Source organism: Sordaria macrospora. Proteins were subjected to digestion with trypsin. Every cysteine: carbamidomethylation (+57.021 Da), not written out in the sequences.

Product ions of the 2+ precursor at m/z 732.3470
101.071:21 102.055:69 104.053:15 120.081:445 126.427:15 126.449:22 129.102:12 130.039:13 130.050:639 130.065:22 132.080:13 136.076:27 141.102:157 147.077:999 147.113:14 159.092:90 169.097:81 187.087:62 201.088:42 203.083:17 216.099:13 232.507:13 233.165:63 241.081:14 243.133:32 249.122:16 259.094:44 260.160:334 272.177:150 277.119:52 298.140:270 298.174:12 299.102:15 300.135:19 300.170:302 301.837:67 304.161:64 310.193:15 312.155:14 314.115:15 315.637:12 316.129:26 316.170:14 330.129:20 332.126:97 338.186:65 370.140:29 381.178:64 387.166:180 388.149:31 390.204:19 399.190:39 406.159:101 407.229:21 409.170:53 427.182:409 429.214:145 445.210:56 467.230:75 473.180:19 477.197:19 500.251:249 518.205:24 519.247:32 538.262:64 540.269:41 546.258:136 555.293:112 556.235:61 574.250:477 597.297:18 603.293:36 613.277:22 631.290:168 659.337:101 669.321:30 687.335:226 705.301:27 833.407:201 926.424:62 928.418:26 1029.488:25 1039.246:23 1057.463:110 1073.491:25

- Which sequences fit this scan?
  LWEAMPAEEFIQ (prob. 0.99)

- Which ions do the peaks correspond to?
  101.071 -> imm. Q, 102.055 -> imm. E, 104.053 -> imm. M, 120.081 -> imm. F, 130.050 -> y1-NH3, 141.102 -> int(PA-CO), 147.077 -> y1, 159.092 -> imm. W, 169.097 -> int(PA), 201.088 -> int(EA), 203.083 -> int(AM), 241.081 -> int(EE-H2O), 243.133 -> y2-NH3, 249.122 -> int(EF-CO), 259.094 -> int(EE), 260.160 -> y2, 272.177 -> a2, 277.119 -> int(EF), 298.140 -> int(PAE), 300.135 -> int(AMP), 300.170 -> b2, 314.115 -> int(EAM-H2O), 316.129 -> int(WE), 330.129 -> int(AEE), 332.126 -> int(EAM), 387.166 -> int(WEA), 388.149 -> int(EEF-H2O), 390.204 -> y3-NH3, 406.159 -> int(EEF), 407.229 -> y3, 427.182 -> int(PAEE), 429.214 -> b3, 477.197 -> int(AEEF), 500.251 -> b4, 518.205 -> int(WEAM), 519.247 -> y4-NH3, 574.250 -> int(PAEEF), 603.293 -> a5, 613.277 -> b5-H2O, 631.290 -> b5, 687.335 -> int(PAEEFI), 833.407 -> y7, 928.418 -> b8, 1057.463 -> b9

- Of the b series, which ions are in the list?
  b2, b3, b4, b5, b8 and b9.

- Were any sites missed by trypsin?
  There are none.

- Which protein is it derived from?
  Scytalone dehydratase-like domain-containing protein (SMACR_02101, A0A8S8ZLP5), residues 57 to 68 (not unique: other genes encoding it, 2).